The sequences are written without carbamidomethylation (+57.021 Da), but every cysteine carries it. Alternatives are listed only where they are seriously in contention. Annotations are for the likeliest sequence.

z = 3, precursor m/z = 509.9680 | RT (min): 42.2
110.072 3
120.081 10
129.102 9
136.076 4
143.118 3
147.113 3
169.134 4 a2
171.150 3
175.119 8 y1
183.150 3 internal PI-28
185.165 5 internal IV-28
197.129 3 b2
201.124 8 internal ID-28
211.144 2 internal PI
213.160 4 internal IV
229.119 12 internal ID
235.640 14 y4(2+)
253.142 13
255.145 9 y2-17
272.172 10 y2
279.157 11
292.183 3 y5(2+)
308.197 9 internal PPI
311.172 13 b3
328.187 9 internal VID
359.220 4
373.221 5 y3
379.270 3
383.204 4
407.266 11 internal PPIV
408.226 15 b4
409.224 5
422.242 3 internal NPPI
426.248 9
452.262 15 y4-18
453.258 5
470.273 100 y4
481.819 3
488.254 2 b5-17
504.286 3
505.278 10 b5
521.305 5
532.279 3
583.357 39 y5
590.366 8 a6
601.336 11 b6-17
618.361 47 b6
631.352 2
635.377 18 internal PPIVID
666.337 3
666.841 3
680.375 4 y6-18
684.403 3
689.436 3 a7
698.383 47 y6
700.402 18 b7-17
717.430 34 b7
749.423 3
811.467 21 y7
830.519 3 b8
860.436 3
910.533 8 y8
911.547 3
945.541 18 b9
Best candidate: PVNPPIVIDLPTPR
P(correct): 0.99
Mods: none; Chemical formula: C71H118N18O19; Precursor mass error: +0.1 ppm; Intensity explained: 82%; Backbone bonds with an ion: 12 of 13; Protein: Metallophosphoesterase domain-containing protein 1 (MPPED1, O15442); Species: Homo sapiens; Observed mass: 1526.882 Da; Order not fixed by the main ion series: P1-V2

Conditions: Organism: Homo sapiens. Precursor fragmentation: HCD.